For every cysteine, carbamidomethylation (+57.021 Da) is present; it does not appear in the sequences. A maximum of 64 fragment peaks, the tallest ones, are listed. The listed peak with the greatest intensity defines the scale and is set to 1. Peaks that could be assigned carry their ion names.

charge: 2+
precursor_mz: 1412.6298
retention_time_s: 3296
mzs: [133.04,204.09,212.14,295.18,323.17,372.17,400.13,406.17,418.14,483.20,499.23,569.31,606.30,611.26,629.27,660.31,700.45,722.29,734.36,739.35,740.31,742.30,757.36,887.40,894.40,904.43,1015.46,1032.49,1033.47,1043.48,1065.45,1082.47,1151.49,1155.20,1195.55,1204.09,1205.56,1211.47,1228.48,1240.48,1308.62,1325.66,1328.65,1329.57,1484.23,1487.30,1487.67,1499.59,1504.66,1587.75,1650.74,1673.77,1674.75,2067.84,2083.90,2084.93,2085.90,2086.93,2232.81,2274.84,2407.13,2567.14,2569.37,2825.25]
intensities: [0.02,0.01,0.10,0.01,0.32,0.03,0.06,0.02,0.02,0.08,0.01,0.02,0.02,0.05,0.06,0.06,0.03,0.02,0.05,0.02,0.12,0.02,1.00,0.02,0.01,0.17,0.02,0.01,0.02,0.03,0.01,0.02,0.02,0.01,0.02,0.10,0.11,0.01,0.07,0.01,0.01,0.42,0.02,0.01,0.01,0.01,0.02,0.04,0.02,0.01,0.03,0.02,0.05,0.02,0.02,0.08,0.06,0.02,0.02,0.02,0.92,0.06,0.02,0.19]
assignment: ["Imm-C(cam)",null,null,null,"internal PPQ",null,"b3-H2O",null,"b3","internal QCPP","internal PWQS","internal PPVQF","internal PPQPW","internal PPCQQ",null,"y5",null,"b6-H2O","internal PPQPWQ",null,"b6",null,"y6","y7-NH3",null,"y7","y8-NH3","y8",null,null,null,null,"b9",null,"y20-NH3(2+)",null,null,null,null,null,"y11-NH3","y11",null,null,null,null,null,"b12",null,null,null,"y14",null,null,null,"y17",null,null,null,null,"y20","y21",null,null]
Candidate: EQCPPQPWQSTCPPVQFPPCQQK
Conf.: 90%

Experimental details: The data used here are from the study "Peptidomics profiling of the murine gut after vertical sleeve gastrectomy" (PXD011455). Species: Mus musculus. Conditions of this sample: extract: 80% acetonitrile supernatant, HLB solid phase extraction, reduced and alkylated peptides. No protease step here; the peptides were measured undigested. Instrument = Q Exactive.